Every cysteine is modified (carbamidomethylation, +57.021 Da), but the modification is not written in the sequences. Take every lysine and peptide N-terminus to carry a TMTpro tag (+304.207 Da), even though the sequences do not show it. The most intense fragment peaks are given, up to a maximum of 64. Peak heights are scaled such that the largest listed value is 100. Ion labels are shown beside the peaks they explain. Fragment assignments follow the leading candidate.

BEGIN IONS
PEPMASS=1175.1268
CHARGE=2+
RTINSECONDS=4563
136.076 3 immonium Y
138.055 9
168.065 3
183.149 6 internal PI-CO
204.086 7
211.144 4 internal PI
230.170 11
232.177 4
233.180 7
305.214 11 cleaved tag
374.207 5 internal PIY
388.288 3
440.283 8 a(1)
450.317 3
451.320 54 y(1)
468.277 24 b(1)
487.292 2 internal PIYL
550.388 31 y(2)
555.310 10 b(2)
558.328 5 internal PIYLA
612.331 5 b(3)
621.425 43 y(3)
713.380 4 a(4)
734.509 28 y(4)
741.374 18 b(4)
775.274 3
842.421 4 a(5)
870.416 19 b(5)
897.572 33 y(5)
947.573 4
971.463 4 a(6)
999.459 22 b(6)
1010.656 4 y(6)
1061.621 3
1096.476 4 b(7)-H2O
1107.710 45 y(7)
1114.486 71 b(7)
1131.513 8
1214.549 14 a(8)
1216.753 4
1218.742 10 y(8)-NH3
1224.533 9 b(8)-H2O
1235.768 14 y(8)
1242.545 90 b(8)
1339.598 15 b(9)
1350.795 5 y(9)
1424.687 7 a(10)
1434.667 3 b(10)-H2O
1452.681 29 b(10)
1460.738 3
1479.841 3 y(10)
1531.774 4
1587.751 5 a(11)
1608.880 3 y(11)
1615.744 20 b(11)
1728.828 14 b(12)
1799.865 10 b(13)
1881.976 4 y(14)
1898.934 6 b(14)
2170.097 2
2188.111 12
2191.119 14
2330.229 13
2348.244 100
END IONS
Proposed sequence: YSGEEEDQPIYLAVK
Confidence in the match: 99%
Mods: only the fixed ones; Calculated mass: 2348.2397 Da; Backbone bonds with an ion: 14 of 14; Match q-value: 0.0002; Observed mass: 2348.239 Da

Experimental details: Material from Rattus norvegicus was analysed. Digestion: trypsin. MS/MS acquired on Q Exactive HF.